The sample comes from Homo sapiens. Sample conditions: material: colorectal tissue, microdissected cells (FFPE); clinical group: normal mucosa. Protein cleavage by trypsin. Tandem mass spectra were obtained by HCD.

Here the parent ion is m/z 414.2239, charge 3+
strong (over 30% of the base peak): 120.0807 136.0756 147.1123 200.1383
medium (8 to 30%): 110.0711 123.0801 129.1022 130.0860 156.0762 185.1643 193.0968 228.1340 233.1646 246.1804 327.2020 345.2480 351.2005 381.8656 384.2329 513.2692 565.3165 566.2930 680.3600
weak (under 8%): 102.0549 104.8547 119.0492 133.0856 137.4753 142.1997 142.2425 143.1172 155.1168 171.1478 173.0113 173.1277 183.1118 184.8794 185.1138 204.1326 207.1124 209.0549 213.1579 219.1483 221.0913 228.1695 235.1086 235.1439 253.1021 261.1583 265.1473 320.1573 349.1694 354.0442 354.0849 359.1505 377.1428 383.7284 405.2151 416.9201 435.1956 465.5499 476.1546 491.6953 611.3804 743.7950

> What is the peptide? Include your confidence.
1) NLVFSDGYVVK (confidence 0.99)

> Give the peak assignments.
120.08 Imm-F, 129.10 y1-H2O, 130.09 y1-NH3, 136.08 Imm-Y, 147.11 y1, 173.13 y3++, 185.16 int LV-CO, 193.10 int GY-CO, 200.14 a2, 207.11 int FS-CO, 213.16 int LV, 221.09 int GY, 228.13 b2, 228.17 y2-H2O, 235.11 int FS, 246.18 y2, 320.16 int GYV, 327.20 b3, 345.25 y3, 680.36 y6

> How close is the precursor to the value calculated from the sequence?
Theoretical m/z = 414.2239, thus error = -0.1 ppm.